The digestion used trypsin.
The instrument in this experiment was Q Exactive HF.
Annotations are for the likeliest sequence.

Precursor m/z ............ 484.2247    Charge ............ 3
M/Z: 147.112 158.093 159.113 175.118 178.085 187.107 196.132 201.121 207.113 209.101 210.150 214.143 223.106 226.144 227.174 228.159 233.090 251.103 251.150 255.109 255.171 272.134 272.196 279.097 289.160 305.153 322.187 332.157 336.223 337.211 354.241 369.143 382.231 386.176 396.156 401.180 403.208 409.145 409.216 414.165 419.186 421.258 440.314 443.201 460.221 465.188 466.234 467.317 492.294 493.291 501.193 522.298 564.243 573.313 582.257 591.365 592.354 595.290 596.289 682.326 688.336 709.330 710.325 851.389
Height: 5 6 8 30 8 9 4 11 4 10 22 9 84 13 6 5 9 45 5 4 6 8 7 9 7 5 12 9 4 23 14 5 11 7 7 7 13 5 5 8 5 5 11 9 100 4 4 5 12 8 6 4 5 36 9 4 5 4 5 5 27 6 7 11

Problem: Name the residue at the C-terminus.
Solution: R = arginine.

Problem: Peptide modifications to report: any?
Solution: No reportable modification.

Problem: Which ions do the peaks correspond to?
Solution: y1-NH3 at 158.093, internal SV-CO at 159.113, y1 at 175.118, internal SV at 187.107, a2 at 223.106, b2-H2O at 233.090, b2 at 251.103, y2-NH3 at 272.134, internal YD at 279.097, y2 at 289.160, a3 at 386.176, b3-H2O at 396.156, y3 at 403.208, b3 at 414.165, y4-NH3 at 443.201, y4 at 460.221, b4 at 501.193, y5 at 573.313, b5-H2O at 582.257, y11++ at 682.326, y6 at 688.336, y7 at 851.389

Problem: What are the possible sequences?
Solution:
1. SYYSVYDLGNNR 99%
Another precursor seems to contribute: AHLVAVFNEYQR/3 at m/z 482.92, with b2 at 209.101, b3 at 322.187, b4 at 421.258, b5 at 492.294, y5 at 709.330